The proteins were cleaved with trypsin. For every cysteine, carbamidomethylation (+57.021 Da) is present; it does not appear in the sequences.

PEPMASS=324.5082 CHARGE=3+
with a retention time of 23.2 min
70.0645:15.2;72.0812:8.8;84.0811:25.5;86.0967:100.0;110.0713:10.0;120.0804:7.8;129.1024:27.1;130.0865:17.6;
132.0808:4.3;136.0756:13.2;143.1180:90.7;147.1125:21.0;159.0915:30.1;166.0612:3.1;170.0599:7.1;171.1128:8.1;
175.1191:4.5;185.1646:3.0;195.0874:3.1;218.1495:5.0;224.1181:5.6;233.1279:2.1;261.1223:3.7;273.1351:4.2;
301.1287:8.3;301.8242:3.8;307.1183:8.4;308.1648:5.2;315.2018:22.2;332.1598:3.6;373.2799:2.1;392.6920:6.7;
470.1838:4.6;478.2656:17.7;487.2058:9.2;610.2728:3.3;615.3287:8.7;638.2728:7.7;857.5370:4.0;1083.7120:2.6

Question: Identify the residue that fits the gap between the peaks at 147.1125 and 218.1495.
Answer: They sit 71.0370 apart, and that matches alanine (A) (residue mass 71.0371).

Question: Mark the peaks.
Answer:
70.0645	P immonium
84.0811	K-NH3 immonium
86.0967	L/I immonium
110.0713	H immonium
129.1024	y1-H2O
130.0865	y1-NH3
136.0756	Y immonium
143.1180	a2
147.1125	y1
159.0915	W immonium
171.1128	b2
218.1495	y2
233.1279	int(YP-CO)
261.1223	int(YP)
273.1351	int(HY-CO)
301.1287	int(HY)
308.1648	y5(2+)
315.2018	y3
332.1598	int(YPA)
392.6920	y6-NH3(2+)
478.2656	y4
487.2058	int(WHY)
615.3287	y5

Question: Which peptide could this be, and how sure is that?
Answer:
#1 GLWHYPAK | high

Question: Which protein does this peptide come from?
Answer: Extracellular serine-rich protein (SMACR_08770, A0A8S8ZLK9), residues 174 to 181.

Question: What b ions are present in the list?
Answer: b2.

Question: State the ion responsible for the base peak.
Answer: The ion L/I immonium accounts for m/z 86.0967: the immonium ion of leucine or isoleucine.